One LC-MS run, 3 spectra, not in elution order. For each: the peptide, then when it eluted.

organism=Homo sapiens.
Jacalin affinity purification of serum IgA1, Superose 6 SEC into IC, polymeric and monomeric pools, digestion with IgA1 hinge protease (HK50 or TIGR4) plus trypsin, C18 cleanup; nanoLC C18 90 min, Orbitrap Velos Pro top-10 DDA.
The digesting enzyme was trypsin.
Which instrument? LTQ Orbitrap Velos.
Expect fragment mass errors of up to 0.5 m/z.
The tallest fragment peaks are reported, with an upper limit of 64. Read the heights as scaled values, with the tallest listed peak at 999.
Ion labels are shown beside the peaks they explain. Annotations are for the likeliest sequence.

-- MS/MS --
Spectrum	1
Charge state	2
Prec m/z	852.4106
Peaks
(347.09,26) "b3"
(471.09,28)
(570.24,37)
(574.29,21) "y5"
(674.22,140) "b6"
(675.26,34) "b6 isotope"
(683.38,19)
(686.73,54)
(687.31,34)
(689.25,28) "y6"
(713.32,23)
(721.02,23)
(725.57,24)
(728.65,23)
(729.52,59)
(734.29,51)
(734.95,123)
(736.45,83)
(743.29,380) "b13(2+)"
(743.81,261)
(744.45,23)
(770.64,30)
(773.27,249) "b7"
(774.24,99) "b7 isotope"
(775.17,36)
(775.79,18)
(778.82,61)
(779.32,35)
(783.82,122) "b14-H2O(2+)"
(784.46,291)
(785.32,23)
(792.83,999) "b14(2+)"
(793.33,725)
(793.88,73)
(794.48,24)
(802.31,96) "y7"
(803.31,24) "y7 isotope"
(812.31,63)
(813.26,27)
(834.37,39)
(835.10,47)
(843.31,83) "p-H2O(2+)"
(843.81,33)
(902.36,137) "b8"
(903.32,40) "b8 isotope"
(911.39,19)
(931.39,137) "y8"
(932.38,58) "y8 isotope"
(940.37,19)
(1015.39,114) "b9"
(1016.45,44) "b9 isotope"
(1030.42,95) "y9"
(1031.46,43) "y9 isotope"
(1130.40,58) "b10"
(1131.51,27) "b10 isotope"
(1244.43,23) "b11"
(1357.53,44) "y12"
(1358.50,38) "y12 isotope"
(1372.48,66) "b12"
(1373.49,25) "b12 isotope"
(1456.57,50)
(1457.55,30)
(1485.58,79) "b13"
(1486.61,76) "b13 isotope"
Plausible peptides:
1) KCDPTEVELDNQIVT [firm]
Retention time: 25.6 min

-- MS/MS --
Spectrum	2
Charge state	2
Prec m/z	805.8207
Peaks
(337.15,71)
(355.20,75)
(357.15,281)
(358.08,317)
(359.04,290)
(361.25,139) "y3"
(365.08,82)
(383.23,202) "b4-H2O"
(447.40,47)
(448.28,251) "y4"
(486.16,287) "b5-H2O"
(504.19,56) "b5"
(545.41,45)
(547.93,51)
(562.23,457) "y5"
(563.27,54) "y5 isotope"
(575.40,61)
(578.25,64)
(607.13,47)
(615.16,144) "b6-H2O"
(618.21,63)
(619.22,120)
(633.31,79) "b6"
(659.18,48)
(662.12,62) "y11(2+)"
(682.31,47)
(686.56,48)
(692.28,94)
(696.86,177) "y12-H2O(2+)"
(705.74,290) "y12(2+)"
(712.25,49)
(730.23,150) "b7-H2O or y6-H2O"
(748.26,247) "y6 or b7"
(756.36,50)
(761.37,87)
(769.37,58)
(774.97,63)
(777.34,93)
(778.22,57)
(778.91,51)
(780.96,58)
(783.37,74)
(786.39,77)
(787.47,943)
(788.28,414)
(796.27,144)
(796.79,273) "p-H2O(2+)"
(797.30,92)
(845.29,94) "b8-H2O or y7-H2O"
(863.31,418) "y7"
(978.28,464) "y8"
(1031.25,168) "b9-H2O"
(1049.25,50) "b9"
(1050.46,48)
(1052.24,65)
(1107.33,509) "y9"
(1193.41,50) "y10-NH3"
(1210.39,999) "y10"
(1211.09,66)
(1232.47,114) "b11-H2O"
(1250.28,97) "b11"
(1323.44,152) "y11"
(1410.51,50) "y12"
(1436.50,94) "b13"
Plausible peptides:
1) EASICEDDWNSGER [firm]
Retention time: 18.9 min

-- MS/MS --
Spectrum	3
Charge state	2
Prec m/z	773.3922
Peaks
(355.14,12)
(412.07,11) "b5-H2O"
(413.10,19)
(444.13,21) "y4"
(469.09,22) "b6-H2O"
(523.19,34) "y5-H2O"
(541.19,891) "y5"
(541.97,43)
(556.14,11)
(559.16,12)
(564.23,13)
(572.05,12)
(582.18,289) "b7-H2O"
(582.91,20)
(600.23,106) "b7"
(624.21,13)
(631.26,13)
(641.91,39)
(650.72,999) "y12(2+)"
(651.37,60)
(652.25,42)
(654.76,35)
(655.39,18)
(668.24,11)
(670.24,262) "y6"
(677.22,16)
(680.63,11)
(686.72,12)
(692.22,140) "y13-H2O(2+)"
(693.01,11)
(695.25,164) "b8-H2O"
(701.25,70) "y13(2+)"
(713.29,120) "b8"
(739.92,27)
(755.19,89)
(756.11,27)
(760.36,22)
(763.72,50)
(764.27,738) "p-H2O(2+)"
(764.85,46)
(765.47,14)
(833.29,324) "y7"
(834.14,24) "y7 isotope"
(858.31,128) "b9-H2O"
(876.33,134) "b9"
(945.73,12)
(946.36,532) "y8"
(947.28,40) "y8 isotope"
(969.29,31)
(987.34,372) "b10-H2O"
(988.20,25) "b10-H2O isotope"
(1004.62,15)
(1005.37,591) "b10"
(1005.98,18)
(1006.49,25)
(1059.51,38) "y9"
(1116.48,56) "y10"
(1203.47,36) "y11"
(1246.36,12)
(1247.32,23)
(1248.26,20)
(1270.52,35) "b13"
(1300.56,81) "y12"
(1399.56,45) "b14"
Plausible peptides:
1) SGTPSGILYEPPAEK [firm]
Retention time: 21.1 min